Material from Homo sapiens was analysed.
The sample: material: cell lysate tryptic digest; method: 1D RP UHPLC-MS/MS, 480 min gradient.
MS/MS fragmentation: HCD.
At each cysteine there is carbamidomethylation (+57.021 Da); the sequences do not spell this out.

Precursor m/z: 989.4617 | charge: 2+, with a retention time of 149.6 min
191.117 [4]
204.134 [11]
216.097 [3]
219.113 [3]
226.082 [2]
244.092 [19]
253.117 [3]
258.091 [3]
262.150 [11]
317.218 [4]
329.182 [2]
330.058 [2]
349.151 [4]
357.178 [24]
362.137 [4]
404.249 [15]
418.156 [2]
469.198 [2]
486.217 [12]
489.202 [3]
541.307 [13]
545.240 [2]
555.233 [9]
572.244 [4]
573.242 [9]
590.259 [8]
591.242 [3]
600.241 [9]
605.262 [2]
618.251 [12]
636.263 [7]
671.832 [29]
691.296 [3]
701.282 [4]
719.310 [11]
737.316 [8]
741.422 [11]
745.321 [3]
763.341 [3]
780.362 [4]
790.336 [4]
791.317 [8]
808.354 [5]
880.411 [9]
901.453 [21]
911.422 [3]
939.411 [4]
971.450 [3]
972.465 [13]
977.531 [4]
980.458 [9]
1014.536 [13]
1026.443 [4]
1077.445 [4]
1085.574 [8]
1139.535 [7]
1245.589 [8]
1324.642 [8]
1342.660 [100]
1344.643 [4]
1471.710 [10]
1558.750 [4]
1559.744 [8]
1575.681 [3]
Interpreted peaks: 1342.660 y12+, 671.832 y12++, 901.453 y8+, 404.249 y4+, 541.307 y5+, 1014.536 y9+, 618.251 b7-H2O+, 741.422 y7+, 204.134 y2+, 1471.710 y13+, 980.458 precursor-H2O++, 880.411 y17++, 1324.642 y12-H2O+, 1559.744 y14+ iso1, 1085.574 y10+, 1245.589 y11+, 636.263 b7+, 1558.750 y14+, 317.218 y3+, 349.151 int(FGGS), 191.117 a2+, 258.091 int(PC), 489.202 b6-H2O+, 219.113 b2+
Peptide: AFGGSSEPCALCSLHSIGK [0.99]
Chemical formula: C83H132N24O28S2
Theoretical neutral mass: 1976.9084 Da
Backbone bonds with an ion: 13 of 18
Taxon: Homo sapiens
Measured neutral mass: 1976.909 Da